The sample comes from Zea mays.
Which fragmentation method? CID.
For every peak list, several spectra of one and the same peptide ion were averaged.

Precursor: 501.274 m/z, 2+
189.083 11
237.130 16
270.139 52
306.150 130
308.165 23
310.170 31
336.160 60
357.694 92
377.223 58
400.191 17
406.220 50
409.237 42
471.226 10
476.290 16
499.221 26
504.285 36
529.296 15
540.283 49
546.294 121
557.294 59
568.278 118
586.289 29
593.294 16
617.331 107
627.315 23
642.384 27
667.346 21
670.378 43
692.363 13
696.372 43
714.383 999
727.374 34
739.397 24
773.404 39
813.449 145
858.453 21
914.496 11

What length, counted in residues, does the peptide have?
Residues: 9.

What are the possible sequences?
STVPAHVYK
Est. probability: 99%
Runners-up: none

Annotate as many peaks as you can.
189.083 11 b2
237.130 16 int(HV)
270.139 52 b3-H2O
306.150 130 int(PAH)
308.165 23 int(AHV)
310.170 31 y2
336.160 60 ?
357.694 92 y6(2+)
377.223 58 ?
400.191 17 int(HVY)
406.220 50 ?
409.237 42 y3
471.226 10 int(AHVY)
476.290 16 ?
499.221 26 ?
504.285 36 ?
529.296 15 ?
540.283 49 ?
546.294 121 y4
557.294 59 ?
568.278 118 int(PAHVY)
586.289 29 ?
593.294 16 b6
617.331 107 y5
627.315 23 ?
642.384 27 ?
667.346 21 ?
670.378 43 ?
692.363 13 b7
696.372 43 ?
714.383 999 y6
727.374 34 ?
739.397 24 ?
773.404 39 ?
813.449 145 y7
858.453 21 ?
914.496 11 y8

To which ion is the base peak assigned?
Peak at m/z 714.383, assigned y6: the last 6 residues (PAHVYK), charge 1+.